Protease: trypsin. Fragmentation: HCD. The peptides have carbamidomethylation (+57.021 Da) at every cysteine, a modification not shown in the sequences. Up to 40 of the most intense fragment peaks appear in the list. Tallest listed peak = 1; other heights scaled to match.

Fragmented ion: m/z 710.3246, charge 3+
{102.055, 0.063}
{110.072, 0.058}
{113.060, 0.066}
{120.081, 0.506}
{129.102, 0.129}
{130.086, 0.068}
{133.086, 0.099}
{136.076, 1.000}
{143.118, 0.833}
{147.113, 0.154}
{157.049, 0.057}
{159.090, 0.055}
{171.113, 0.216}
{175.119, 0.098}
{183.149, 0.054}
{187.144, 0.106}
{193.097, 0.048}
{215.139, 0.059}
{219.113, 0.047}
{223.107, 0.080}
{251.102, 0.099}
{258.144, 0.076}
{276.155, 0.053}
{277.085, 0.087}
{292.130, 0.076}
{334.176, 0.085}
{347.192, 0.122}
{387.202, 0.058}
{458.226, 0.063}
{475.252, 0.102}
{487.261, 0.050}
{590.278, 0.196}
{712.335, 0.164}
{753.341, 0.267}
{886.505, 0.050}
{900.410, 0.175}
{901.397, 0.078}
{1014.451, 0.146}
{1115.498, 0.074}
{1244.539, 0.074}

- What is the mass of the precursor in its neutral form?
  First m/z − 1.00728, then × 3: 2127.952 Da.

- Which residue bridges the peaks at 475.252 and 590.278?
  Measured gap 115.026 versus residue mass 115.027: a match to aspartate (D).

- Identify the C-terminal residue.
  That is lysine (K).

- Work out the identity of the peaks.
  - 147.113: y(1)
- 276.155: y(2)
- 347.192: y(3)
- 475.252: y(4)
- 590.278: y(5)
- 753.341: y(6)
- 900.410: y(7)
- 1244.539: y(10)
- 171.113: b(2)
- 334.176: b(3)
- 1014.451: b(9)
- 1115.498: b(10)
- 129.102: y(1)-H2O
- 130.086: y(1)-NH3
- 258.144: y(2)-H2O
- 458.226: y(4)-NH3
- 143.118: a(2)
- 223.107: int YS-CO
- 251.102: int YS
- 277.085: int M[+15.9949]E
- 292.130: int SFG
- 102.055: Imm-E
- 120.081: Imm-F
- 136.076: Imm-Y

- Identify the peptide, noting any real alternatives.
  GIYSFGLM[+15.9949]ETNFYDQAEK
Match probability: 0.99

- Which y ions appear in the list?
  y1, y2, y3, y4, y5, y6, y7 and y10.

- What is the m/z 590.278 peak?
  m/z 590.278 is labelled y(5), which refers to the last 5 residues (DQAEK), charge 1+.